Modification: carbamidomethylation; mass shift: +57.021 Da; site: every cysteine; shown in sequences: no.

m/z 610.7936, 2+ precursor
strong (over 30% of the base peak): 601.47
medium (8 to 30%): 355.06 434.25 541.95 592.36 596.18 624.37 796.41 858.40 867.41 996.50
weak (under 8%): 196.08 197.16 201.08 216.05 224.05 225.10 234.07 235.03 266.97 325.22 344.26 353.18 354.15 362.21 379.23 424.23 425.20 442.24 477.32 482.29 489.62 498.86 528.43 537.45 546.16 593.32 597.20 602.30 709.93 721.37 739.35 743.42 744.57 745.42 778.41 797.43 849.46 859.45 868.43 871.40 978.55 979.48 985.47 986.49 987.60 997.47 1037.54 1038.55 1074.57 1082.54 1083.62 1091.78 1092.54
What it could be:
1. [-17.0265]-QIEAGDFDKSK (confidence 0.99)
Modifications: cyclisation to pyroglutamate on the N-terminus
Elemental formula: C53H81N13O20
Bonds covered: 8 of 10
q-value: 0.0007
Protein: 5-methyltetrahydropteroyltriglutamate--homocysteine methyltransferase (metE, A6QE38)
Position in protein: 269-279
Neutral mass: 1219.573 Da
Order taken from the database: Q1-I2, S10-K11
Ions assigned: 601.47 -> precursor-H2O 2+, 796.41 -> y7, 867.41 -> y8, 434.25 -> y8 2+, 624.37 -> y5, 996.50 -> y9, 362.21 -> y3, 354.15 -> b3, 597.20 -> b6, 739.35 -> y6, 498.86 -> y9 2+, 197.16 -> a2, 425.20 -> b4, 234.07 -> y2, 778.41 -> y7-H2O, 344.26 -> y3-H2O, 477.32 -> y4, 997.47 -> y9 isotope, 868.43 -> y8 isotope, 225.10 -> b2, 797.43 -> y7 isotope

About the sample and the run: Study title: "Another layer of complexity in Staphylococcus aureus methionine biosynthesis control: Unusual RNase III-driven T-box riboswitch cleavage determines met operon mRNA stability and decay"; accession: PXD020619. Biological source: Staphylococcus aureus subsp. aureus str. Newman. Conditions of this sample: strain: Newman; material: cells; medium: chemically defined medium without methionine; treatment: methionine addition after methionine deprivation; dose: 10 mM methionine. Protease: trypsin. Fragment tolerance: 0.5 m/z.